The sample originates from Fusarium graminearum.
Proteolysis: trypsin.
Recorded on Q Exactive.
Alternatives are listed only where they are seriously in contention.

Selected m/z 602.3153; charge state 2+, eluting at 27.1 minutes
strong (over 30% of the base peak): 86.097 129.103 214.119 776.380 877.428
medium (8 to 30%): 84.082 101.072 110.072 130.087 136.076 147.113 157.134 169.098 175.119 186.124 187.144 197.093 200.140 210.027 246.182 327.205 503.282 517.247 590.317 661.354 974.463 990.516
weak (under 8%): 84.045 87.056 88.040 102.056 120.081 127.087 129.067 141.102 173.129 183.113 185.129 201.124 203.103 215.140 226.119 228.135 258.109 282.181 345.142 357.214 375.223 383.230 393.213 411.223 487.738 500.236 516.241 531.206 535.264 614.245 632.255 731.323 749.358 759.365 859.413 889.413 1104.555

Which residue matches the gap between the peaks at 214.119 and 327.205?
The peaks are 113.086 apart, matching leucine or isoleucine (L/I) with residue mass 113.084.

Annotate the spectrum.
147.113 [y1], 246.182 [y2], 375.223 [y3], 503.282 [y5], 590.317 [y6], 661.354 [y7], 776.380 [y8], 877.428 [y9], 990.516 [y10], 1104.555 [y11], 214.119 [b2], 327.205 [b3], 129.103 [y1-H2O], 130.087 [y1-NH3], 357.214 [y3-H2O], 859.413 [y9-H2O], 197.093 [b2-NH3], 411.223 [b4-NH3], 186.124 [a2], 101.072 [int(GA-CO)], 129.067 [int(GA)], 187.144 [int(LT-CO)], 200.140 [int(NL-CO)], 215.140 [int(LT)], 228.135 [int(NL)], 258.109 [int(GAE)], 345.142 [int(SGAE)], 84.045 [immonium E-H2O], 84.082 [immonium K-NH3], 86.097 [immonium L/I], 87.056 [immonium N], 88.040 [immonium D], 102.056 [immonium E]

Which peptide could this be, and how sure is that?
VNLTDASGAEVK [confident, 99%]

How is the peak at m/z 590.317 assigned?
The peak at m/z 590.317 is assigned to y6, which represents the last 6 residues (SGAEVK), charge 1+.

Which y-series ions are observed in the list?
y1, y2, y3, y5, y6, y7, y8, y9, y10 and y11.

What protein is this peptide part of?
Uncharacterized protein (FUG_LOCUS407378, A0A2H3HB55, Gibberella zeae), residues 14 to 25.